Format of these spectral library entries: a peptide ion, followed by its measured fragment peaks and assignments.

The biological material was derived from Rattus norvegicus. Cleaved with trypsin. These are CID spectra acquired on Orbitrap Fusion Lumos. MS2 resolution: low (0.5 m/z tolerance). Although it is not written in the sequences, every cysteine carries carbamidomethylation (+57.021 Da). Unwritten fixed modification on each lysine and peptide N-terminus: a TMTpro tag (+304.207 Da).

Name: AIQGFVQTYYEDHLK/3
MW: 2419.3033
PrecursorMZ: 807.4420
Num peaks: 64
327.18 7
451.35 28 y1
452.26 5 y1 isotope
507.31 11
527.78 6
555.28 11
556.36 6
564.42 17 y2
566.43 10 b8-H2O(2+)
636.35 11 y7(2+)
654.55 8
669.03 7
701.49 11 y3
708.43 6
714.36 24
733.70 8
744.49 12
745.65 30
753.58 14
754.29 11
765.35 14
771.41 16
778.67 9
779.45 7
787.14 6
789.50 35
793.45 6
794.84 5
795.90 24
798.26 5
816.43 6 y4
819.94 10
821.51 12 b5
836.31 7
884.62 6
891.56 100
893.30 9
915.08 10
920.58 13 b6
929.22 30 b13(2+)
930.01 46
937.47 5
945.55 5 y5
949.12 5
957.96 8
967.53 30
976.53 8 b14-H2O(2+)
980.77 18
981.66 10
985.67 21 b14(2+)
994.44 15
1005.28 25
1022.79 6
1031.56 6 b7-NH3
1048.60 5 b7
1054.61 9
1067.00 7
1095.39 7
1108.66 8 y6
1117.93 6
1130.41 17
1131.39 13
1132.42 12
1133.30 20
Assignment confidence: 99%

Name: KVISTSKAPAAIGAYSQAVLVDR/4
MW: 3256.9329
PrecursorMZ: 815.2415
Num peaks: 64
418.61 4
451.28 7
475.16 5
553.09 5
576.77 13
601.37 5 y5
611.77 9
612.75 5
615.42 100
616.05 28
616.73 6
632.75 7
656.53 21 b11(3+)
672.40 6 y6
685.62 4
690.75 6
694.18 17 b12(3+)
695.17 4
697.12 6
698.48 7
701.43 4
713.30 11 b13(3+)
716.39 7
720.85 5
737.00 15 b14(3+)
744.64 5
779.48 12
780.73 5
781.86 4
784.35 5
786.18 6
787.44 12
788.41 5
789.21 9
791.43 9 b15(3+)
794.49 7
797.42 46
798.51 8
799.35 13
800.26 6
801.34 4
803.43 8
804.18 8
806.24 15
862.85 5
864.78 8 b8(2+)
886.66 7
887.60 9 y8
919.62 7
922.64 37
923.62 16
1010.50 6
1029.28 5
1032.88 5
1033.61 21 y9-NH3
1034.61 22
1035.49 9
1050.51 5 y9
1091.18 8
1155.66 5
1178.65 10 y11
1179.63 6 y11 isotope
1211.86 4 y21(2+)
1530.86 5 y15
Assignment confidence: 99%

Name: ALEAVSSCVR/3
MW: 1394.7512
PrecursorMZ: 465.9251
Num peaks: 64
201.23 4
203.22 4
275.25 7
321.24 26
323.25 6
324.54 7
345.26 5
367.18 6
372.16 9
381.17 65
383.57 5
394.73 12 b5(2+)
395.34 4
415.19 5
418.30 6
428.71 20
429.35 7
430.30 11
434.32 4 y3
437.65 100
438.36 11 b6(2+)
439.36 4
443.54 7
444.41 4
445.38 5
448.26 34
449.23 6
450.17 7
451.28 16
453.20 4
454.11 16 y8(2+)
455.15 6
456.01 8
457.00 28
457.75 18
460.01 14 precursor-H2O(3+)
479.62 5
480.45 4
489.99 6
506.37 4
508.35 6
516.07 4
516.96 8
517.69 6
521.32 11 y4
526.06 7
533.91 15
538.31 5
539.24 5
561.64 9
562.39 5
565.87 8
569.80 4
590.37 9 a3
608.30 18 y5
609.34 5 y5 isotope
617.49 6
618.45 9 b3
619.53 6
620.52 7
648.33 36
689.42 10 b4
743.42 8
761.37 27 y7-NH3
Assignment confidence: 99%

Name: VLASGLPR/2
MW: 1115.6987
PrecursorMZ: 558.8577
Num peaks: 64
255.15 22 y2-NH3
262.14 13
323.26 8
333.13 36
376.29 13 a1
404.27 43 b1
442.35 11 y4
446.20 32
451.28 74
452.33 12
458.26 100
467.40 9
486.42 14
490.15 11
495.83 24
503.29 14
517.33 14 b2
521.44 9
523.03 17
526.85 11
528.98 18
530.34 22
535.94 9
538.07 15
541.17 41
542.10 8
543.05 16
544.09 12
546.93 23
547.72 11
548.46 16
549.91 61 precursor-H2O(2+)
552.88 30
586.25 9
588.45 15 b3
600.27 17 y6
614.34 26
649.27 16
666.32 29
671.43 88
672.35 14
689.36 8
691.57 8
692.72 10
713.44 60 y7
714.52 13
732.44 23 b5
757.66 18
758.42 9
759.32 22
760.47 69
784.48 23
845.53 65 b6
846.53 10 b6 isotope
855.51 10
887.57 14
955.57 63
956.56 75
957.55 45
958.57 40
959.58 41
960.58 83
961.56 76
962.53 49
Assignment confidence: 99%

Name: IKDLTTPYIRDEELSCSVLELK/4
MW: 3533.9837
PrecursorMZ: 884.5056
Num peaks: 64
451.35 22 y1
452.33 4 y1 isotope
483.42 19 b3(2+)
539.95 4
564.41 28 y2
565.38 6 y2 isotope
590.34 3
641.08 6
642.42 3
643.23 3
675.45 5 y3-H2O
693.47 26 y3
694.46 8 y3 isotope
728.71 5
766.17 4
795.26 3
806.56 25 y4
807.49 10 y4 isotope
808.57 2
839.13 4
841.56 5
842.83 6
847.50 11
848.69 11
849.60 2
863.29 3
866.57 7
867.95 4
871.88 13
875.76 3
901.24 6
902.00 4
904.95 62
910.93 41 b18(3+)
948.62 55 b19(3+) or b3-NH3
963.34 3 b11(2+)
982.07 3
985.57 3
991.62 100 b20(3+)
992.69 5
993.54 2
1029.39 38 b21(3+)
1040.31 4
1092.32 3 b13(2+)
1102.50 2
1103.29 3
1119.55 2
1121.81 4
1125.98 19
1126.99 24
1127.84 24
1128.81 7
1148.92 5 b14(2+)
1178.86 3 y17(2+)
1192.40 4 b15(2+)
1229.36 4 y18(2+)
1285.94 10 y19(2+)
1286.77 5
1306.93 4
1316.01 3
1356.48 3
1365.55 7
1366.31 4
1422.13 3
Assignment confidence: 99%

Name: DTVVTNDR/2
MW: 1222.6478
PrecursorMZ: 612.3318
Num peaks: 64
175.16 11 y1
230.15 4
273.09 4 y2-NH3
355.10 5
356.05 3
357.09 8
370.13 4
387.14 7 y3-NH3
420.25 66 b1
421.23 4 b1 isotope
471.20 6
488.19 10 y4-NH3
505.27 10 y4
521.21 11 b2
576.30 5
581.04 4
582.02 4
582.85 4
587.22 4 y5-NH3
590.40 28
591.35 8
592.35 7
594.37 22
595.33 4
602.40 4 b3-H2O
603.57 69 precursor-H2O(2+)
604.35 15 y5
606.24 3
620.34 22 b3
691.43 3 a4
703.42 7 y6
719.42 54 b4
720.36 8 b4 isotope
786.35 4 y7-H2O
802.43 5 b5-H2O
804.41 95 y7
805.43 17 y7 isotope
820.48 15 b5
821.41 3 b5 isotope
919.46 4
934.51 8 b6
991.47 6
992.47 5
994.48 13
1032.54 4 b7-NH3
1045.47 5
1046.46 4
1048.54 4
1049.53 100 b7
1050.50 21 b7 isotope
1051.48 7
1062.52 49
1063.51 55
1064.50 38
1065.50 32
1066.54 37
1067.52 66
1068.52 60
1069.48 35
1070.50 7
1092.46 4
1093.45 4
1095.55 5
1097.55 5
Assignment confidence: 99%